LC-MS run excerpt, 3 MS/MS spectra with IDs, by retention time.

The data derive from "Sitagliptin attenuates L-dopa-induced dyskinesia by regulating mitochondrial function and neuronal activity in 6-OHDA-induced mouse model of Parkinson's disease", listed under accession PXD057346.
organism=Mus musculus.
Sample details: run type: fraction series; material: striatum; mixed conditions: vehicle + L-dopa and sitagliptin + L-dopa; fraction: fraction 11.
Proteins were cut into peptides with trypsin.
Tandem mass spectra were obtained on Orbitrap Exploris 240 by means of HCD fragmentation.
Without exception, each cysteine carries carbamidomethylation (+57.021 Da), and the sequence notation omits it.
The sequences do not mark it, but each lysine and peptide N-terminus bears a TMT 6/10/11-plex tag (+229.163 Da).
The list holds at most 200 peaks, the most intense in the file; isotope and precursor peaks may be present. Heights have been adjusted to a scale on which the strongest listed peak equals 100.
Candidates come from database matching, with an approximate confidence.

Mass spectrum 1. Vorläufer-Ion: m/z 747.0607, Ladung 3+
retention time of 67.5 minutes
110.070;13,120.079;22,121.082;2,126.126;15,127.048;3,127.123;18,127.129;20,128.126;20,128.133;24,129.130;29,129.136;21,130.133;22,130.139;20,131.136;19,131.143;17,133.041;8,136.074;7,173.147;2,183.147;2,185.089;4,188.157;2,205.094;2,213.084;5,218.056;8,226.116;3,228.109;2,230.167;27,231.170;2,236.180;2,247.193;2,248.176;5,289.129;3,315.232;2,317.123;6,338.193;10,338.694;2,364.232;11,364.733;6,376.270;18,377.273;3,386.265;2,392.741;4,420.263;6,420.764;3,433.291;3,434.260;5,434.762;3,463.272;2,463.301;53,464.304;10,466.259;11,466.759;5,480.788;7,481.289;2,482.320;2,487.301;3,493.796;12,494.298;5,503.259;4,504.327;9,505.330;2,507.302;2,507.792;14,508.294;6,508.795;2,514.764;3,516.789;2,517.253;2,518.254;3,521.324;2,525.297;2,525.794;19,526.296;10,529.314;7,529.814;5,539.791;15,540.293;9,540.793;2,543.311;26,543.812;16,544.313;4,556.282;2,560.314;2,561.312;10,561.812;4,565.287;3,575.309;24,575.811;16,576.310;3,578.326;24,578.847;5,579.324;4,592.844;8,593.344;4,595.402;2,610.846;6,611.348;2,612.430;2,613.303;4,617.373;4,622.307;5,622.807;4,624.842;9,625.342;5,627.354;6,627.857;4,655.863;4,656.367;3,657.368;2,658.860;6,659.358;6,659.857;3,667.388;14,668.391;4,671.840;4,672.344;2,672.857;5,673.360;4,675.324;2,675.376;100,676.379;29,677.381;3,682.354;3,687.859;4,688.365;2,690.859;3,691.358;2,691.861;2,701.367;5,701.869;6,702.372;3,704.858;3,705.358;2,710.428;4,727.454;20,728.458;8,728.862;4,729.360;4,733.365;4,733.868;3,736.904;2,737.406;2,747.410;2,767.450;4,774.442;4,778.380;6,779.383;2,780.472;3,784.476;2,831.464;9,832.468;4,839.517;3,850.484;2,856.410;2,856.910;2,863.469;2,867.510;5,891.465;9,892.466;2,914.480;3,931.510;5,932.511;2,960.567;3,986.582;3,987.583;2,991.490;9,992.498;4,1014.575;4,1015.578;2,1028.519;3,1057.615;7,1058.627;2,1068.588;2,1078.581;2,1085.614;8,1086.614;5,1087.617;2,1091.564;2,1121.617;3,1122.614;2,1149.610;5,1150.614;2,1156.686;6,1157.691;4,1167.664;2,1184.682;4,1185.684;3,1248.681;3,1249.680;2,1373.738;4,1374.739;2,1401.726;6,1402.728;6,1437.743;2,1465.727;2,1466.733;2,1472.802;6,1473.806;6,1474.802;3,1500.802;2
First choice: RILDGM(+15.99)FAVCGVPDSK
How sure: firm, 99%
Chemical formula: C92[13C]8H165N23[15N]2O28S2
Mass error: -13.6 ppm
Protein match: Histidine--tRNA ligase, cytoplasmic (Hars1, Q61035)
Residues: 215-230
Order taken from the database: none
Fragment ions:
imm(F) 120.079
imm(F) iso1 121.082
reporter ion 126.126
reporter ion 127.123
reporter ion 127.129
reporter ion 128.126
reporter ion 128.133
reporter ion 129.130
reporter ion 129.136
reporter ion 130.133
reporter ion 130.139
reporter ion 131.136
reporter ion 131.143
imm(C(cam)) 133.041
internal PD-CO 185.089
internal PD 213.084
internal CG 218.056
cleaved tag 230.167
cleaved tag iso1 231.170
internal VCG 317.123
y4++ 338.193
y4++ iso1 338.694
b4++ 364.232
b4++ iso1 364.733
y1+ 376.270
y1+ iso1 377.273
b1+ 386.265
b5++ 392.741
y2+ 463.301
y2+ iso1 464.304
b6++ 466.259
b6++ iso1 466.759
b2-NH3+ 482.320
b7++ 539.791
b7++ iso1 540.293
b7++ iso2 540.793
y3-H2O+ 560.314
b8++ 575.309
b8++ iso1 575.811
b8++ iso2 576.310
y3+ 578.326
y3+ iso1 579.324
b3-NH3+ 595.402
b3+ 612.430
b9++ 624.842
b9++ iso1 625.342
y4-H2O+ 657.368
y4+ 675.376
y4+ iso1 676.379
y4+ iso2 677.381
b10++ 704.858
b10++ iso1 705.358
b4-NH3+ 710.428
b4+ 727.454
b4+ iso1 728.458
b11++ 733.365
b11++ iso1 733.868
b5-NH3+ 767.450
y5+ 774.442
b5+ 784.476
y6+ 831.464
y6+ iso1 832.468
b6-CH4SO+ 867.510
b6-NH3+ 914.480
b6+ 931.510
b6+ iso1 932.511
y7+ 991.490
y7+ iso1 992.498
b7-CH4SO+ 1014.575
b7-CH4SO+ iso1 1015.578
b7+ 1078.581
b8-CH4SO+ 1085.614
b8-CH4SO+ iso1 1086.614
b8-CH4SO+ iso2 1087.617
a8+ 1121.617
a8+ iso1 1122.614
b8+ 1149.610
b8+ iso1 1150.614
b9-CH4SO+ 1184.682
b9-CH4SO+ iso1 1185.684
b9+ 1248.681
b9+ iso1 1249.680
b11-CH4SO+ 1401.726
b11-CH4SO+ iso1 1402.728
b11+ 1465.727
b11+ iso1 1466.733
b12-CH4SO+ 1500.802

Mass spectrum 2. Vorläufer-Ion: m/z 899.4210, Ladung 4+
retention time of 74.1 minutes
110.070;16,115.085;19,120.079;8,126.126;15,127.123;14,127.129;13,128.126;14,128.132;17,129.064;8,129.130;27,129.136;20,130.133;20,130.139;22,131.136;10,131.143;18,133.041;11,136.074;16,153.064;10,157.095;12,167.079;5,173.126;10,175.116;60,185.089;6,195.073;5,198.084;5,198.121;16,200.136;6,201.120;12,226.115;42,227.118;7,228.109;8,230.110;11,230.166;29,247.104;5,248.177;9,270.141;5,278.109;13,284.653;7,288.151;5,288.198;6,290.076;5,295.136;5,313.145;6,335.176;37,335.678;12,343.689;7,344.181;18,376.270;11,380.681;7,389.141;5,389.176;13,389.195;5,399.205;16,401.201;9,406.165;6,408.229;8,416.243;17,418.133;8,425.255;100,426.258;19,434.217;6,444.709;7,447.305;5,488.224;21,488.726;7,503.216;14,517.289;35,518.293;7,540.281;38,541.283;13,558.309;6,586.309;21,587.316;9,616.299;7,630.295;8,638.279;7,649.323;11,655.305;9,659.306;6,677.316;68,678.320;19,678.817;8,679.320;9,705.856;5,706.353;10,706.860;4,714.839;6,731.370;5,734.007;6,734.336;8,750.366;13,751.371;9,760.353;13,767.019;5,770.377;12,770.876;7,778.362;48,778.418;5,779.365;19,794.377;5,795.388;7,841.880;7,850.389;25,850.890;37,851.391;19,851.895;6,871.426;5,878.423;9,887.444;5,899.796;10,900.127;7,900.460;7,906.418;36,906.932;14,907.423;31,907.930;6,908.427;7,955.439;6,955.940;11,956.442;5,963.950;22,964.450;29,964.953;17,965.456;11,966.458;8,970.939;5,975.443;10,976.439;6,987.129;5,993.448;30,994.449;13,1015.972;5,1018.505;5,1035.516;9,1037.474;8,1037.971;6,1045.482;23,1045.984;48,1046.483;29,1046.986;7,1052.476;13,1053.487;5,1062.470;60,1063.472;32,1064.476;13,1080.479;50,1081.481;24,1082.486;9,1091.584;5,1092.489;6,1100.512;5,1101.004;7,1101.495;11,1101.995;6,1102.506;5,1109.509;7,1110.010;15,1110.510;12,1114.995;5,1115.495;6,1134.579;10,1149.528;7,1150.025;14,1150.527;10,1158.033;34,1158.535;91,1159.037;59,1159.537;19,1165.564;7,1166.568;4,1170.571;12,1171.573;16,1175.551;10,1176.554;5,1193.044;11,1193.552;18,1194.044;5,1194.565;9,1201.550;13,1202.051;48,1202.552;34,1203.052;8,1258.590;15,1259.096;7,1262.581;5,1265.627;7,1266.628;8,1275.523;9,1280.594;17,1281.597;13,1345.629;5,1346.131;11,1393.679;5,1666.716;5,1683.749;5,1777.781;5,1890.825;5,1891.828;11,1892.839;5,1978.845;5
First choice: WTCTQSSISPQYNICEQMVQIRDDHIR
How sure: firm, 99%
Chemical formula: C149[13C]4H241N44[15N]O49S3
Mass error: -13.0 ppm
Protein match: Cytoplasmic FMR1-interacting protein 2 (Cyfip2, Q5SQX6)
Residues: 332-358
Order taken from the database: Q17-R22
Fragment ions:
imm(H) 110.070
reporter ion 126.126
reporter ion 127.123
reporter ion 127.129
reporter ion 128.126
reporter ion 128.132
reporter ion 129.130
reporter ion 129.136
reporter ion 130.133
reporter ion 130.139
reporter ion 131.136
reporter ion 131.143
imm(C(cam)) 133.041
imm(Y) 136.074
internal SP-CO 157.095
internal SP-H2O 167.079
internal SI-CO 173.126
y1+ 175.116
internal SP 185.089
internal PQ-CO 198.121
internal SI 201.120
internal PQ 226.115
internal PQ iso1 227.118
internal TQ 230.110
cleaved tag 230.166
internal SSI-H2O 270.141
internal YN 278.109
internal SSI 288.151
y2+ 288.198
internal CE 290.076
internal SPQ-H2O 295.136
internal SPQ 313.145
internal EQM 389.141
internal PQY 389.176
internal QYN 406.165
y3-NH3+ 408.229
b1+ 416.243
internal CEQ 418.133
y3+ 425.255
y3+ iso1 426.258
internal PQYN 503.216
b2+ 517.289
b2+ iso1 518.293
y4+ 540.281
y4+ iso1 541.283
internal PQYNI 616.299
y5-NH3+ 638.279
a3+ 649.323
y5+ 655.305
b3-H2O+ 659.306
b3+ 677.316
b3+ iso1 678.320
b3+ iso2 679.320
y11++ 705.856
a4+ 750.366
a4+ iso1 751.371
b4-H2O+ 760.353
y12++ 770.377
y12++ iso1 770.876
b4+ 778.362
b4+ iso1 779.365
y6-NH3+ 794.377
y13-NH3++ 841.880
y13++ 850.389
y13++ iso1 850.890
y13++ iso2 851.391
y13++ iso3 851.895
a5+ 878.423
b5+ 906.418
y14++ 906.932
b5+ iso1 907.423
b5+ iso2 908.427
y15-NH3++ 955.439
y15-NH3++ iso1 955.940
y15-NH3++ iso2 956.442
y15++ 963.950
y15++ iso1 964.450
y15++ iso2 964.953
a6+ 965.456
a6+ iso1 966.458
b6-H2O+ 975.443
b6-H2O+ iso1 976.439
b6+ 993.448
b6+ iso1 994.449
y8-NH3+ 1035.516
y16++ 1045.482
y16++ iso1 1045.984
y16++ iso2 1046.483
y16++ iso3 1046.986
b7-H2O+ 1062.470
b7-H2O+ iso1 1063.472
b7-H2O+ iso2 1064.476
b7+ 1080.479
b7+ iso1 1081.481
b7+ iso2 1082.486
y17-H2O++ 1100.512
y17-H2O++ iso1 1101.004
y17++ 1109.509
y17++ iso1 1110.010
y17++ iso2 1110.510
y9-NH3+ 1134.579
y18-NH3++ 1149.528
y18-NH3++ iso1 1150.025
y18-NH3++ iso2 1150.527
y18++ 1158.033
y18++ iso1 1158.535
y18++ iso2 1159.037
y18++ iso3 1159.537
a8+ 1165.564
a8+ iso1 1166.568
b8-H2O+ 1175.551
b8-H2O+ iso1 1176.554
y19-NH3++ 1193.044
b8+ 1193.552
b8+ iso1 1194.565
y19++ 1201.550
b9-H2O+ 1262.581
y10-NH3+ 1265.627
y10-NH3+ iso1 1266.628
b9+ 1280.594
b9+ iso1 1281.597
y11-NH3+ 1393.679

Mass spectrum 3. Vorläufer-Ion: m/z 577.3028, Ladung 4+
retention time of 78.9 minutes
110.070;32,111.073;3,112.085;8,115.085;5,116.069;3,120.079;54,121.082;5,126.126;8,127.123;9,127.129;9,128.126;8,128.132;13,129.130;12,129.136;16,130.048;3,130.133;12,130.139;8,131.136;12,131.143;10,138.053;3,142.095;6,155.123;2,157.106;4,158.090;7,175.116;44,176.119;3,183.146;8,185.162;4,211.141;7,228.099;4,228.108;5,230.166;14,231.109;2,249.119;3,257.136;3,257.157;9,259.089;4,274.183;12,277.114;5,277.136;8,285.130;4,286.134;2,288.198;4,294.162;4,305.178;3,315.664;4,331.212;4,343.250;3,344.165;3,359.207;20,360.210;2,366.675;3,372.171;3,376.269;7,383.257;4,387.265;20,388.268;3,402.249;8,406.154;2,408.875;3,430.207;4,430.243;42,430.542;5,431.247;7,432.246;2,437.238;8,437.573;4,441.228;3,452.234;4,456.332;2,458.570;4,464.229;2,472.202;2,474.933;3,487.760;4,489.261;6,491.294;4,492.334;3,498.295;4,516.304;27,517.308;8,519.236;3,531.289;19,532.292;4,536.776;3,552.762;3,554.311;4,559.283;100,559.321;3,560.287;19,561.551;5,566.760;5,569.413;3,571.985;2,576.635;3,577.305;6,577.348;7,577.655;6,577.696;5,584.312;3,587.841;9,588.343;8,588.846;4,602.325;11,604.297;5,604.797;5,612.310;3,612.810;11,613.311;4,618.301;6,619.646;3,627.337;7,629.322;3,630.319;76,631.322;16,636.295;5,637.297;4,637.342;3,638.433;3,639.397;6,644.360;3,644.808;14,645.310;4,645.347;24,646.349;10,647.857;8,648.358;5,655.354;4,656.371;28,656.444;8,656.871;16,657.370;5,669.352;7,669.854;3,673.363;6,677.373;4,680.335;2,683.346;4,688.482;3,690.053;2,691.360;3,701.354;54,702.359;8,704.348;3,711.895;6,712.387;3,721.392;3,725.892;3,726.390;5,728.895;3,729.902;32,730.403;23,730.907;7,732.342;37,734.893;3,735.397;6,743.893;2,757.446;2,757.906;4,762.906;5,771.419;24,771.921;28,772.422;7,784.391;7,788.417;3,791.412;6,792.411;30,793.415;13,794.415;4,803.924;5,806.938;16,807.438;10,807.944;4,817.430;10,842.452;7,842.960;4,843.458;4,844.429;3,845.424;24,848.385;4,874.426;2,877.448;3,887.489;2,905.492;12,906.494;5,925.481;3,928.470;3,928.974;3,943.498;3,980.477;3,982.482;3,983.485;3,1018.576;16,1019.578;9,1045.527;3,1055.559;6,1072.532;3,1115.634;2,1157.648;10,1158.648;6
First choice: EAEAAM(+15.99)FHRLLFEELVR
How sure: firm, 99%
Chemical formula: C101[13C]4H165N26[15N]O29S
Mass error: -11.7 ppm
Protein match: Isoform M1 of Pyruvate kinase PKM (Pkm, P52480-2)
Residues: 384-400
Order taken from the database: none
Fragment ions:
imm(H) 110.070
imm(H) iso1 111.073
imm(R-NH3) 112.085
imm(F) 120.079
imm(F) iso1 121.082
reporter ion 126.126
reporter ion 127.123
reporter ion 127.129
reporter ion 128.126
reporter ion 128.132
reporter ion 129.130
reporter ion 129.136
reporter ion 130.133
reporter ion 130.139
reporter ion 131.136
reporter ion 131.143
y1-H2O+ 157.106
y1-NH3+ 158.090
y1+ 175.116
y1+ iso1 176.119
cleaved tag 230.166
internal FE-CO 249.119
internal FH-CO 257.136
y2-NH3+ 257.157
internal EE 259.089
y2+ 274.183
internal FE 277.114
internal FH 285.130
internal HR 294.162
a1+ 331.212
b1+ 359.207
b1+ iso1 360.210
internal EEL 372.171
y3+ 387.265
y3+ iso1 388.268
a2+ 402.249
internal FEE 406.154
b9+++ 430.207
b2+ 430.243
b9+++ iso1 430.542
b2+ iso1 431.247
b2+ iso2 432.246
internal FHR 441.228
y4-H2O+ 498.295
y4+ 516.304
y4+ iso1 517.308
internal LFEE 519.236
a3+ 531.289
a3+ iso1 532.292
internal FHRL 554.311
b3+ 559.283
b3+ iso1 560.287
b8++ 566.760
y9++ 587.841
y9++ iso1 588.343
y9++ iso2 588.846
a4+ 602.325
b4-H2O+ 612.310
y5-H2O+ 627.337
b4+ 630.319
b4+ iso1 631.322
b9-NH3++ 636.295
b9++ 644.808
b9++ iso1 645.310
y5+ 645.347
y5+ iso1 646.349
y10-NH3++ 647.857
y10-NH3++ iso1 648.358
y10++ 656.371
y10++ iso1 656.871
y10++ iso2 657.370
a5+ 673.363
b5-H2O+ 683.346
b5+ 701.354
b5+ iso1 702.359
y11-NH3++ 721.392
y11++ 729.902
y11++ iso1 730.403
y11++ iso2 730.907
b6-CH4SO+ 784.391
y6+ 792.411
y6+ iso1 793.415
y6+ iso2 794.415
b6+ 848.385
y7-H2O+ 887.489
y7+ 905.492
y7+ iso1 906.494
y8+ 1018.576
y8+ iso1 1019.578
y9-NH3+ 1157.648
y9-NH3+ iso1 1158.648